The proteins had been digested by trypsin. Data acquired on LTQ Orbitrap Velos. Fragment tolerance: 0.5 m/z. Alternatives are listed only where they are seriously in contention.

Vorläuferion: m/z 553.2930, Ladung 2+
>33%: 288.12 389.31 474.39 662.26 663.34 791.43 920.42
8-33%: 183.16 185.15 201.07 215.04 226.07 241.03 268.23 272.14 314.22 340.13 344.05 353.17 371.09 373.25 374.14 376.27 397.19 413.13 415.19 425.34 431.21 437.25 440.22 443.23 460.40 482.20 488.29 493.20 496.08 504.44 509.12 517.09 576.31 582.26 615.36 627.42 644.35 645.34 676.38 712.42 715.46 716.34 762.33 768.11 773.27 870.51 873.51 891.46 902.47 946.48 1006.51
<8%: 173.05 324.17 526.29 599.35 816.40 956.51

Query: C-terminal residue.
Residue: lysine (K).

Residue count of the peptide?
Its length is 10 residues.

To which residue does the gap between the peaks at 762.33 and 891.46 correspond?
Observed difference: 129.13. Matching residue: glutamate (E). Residue mass: 129.04.

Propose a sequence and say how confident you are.
VDEVSSITQK [confident, 99%]

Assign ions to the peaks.
215.04 b2; 344.05 b3; 376.27 y3; 415.19 a4; 443.23 b4; 576.31 y5; 599.35 b6-H2O; 645.34 y6-H2O; 663.34 y6; 762.33 y7; 891.46 y8; 1006.51 y9

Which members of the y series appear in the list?
y3, y5, y6, y7, y8 and y9.

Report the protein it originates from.
Replication protein A subunit (CGC21_22415, A0A504Y072), residues 1367 to 1376; it is shared, with other genes numbering 2.